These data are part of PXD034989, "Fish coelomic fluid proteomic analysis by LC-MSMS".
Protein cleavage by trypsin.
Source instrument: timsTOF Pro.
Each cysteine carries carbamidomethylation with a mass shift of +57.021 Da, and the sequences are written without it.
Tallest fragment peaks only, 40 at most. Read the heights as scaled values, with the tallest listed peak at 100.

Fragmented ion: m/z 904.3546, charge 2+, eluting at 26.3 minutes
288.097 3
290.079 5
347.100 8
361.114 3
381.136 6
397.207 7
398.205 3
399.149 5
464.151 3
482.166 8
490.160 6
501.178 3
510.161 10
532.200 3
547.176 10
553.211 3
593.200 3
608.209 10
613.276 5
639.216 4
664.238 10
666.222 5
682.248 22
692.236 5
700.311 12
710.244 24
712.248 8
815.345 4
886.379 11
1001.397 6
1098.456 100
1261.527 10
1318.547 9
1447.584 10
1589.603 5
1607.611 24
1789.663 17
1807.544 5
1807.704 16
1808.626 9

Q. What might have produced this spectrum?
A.
* AECEGYPDADSSESYK, probability 99%

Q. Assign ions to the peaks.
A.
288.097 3 ?
290.079 5 EC internal
347.100 8 CEG internal
361.114 3 b3
381.136 6 ?
397.207 7 y3
398.205 3 ?
399.149 5 PDAD internal
464.151 3 ?
482.166 8 ?
490.160 6 b4
501.178 3 ?
510.161 10 CEGY internal
532.200 3 ?
547.176 10 b5
553.211 3 ?
593.200 3 ?
608.209 10 ?
613.276 5 y5
639.216 4 ?
664.238 10 ?
666.222 5 ?
682.248 22 a6
692.236 5 b6-H2O
700.311 12 y6
710.244 24 b6
712.248 8 ?
815.345 4 y7
886.379 11 y8
1001.397 6 y9
1098.456 100 y10
1261.527 10 y11
1318.547 9 y12
1447.584 10 y13
1589.603 5 y14-H2O
1607.611 24 y14
1789.663 17 ?
1807.544 5 ?
1807.704 16 ?
1808.626 9 ?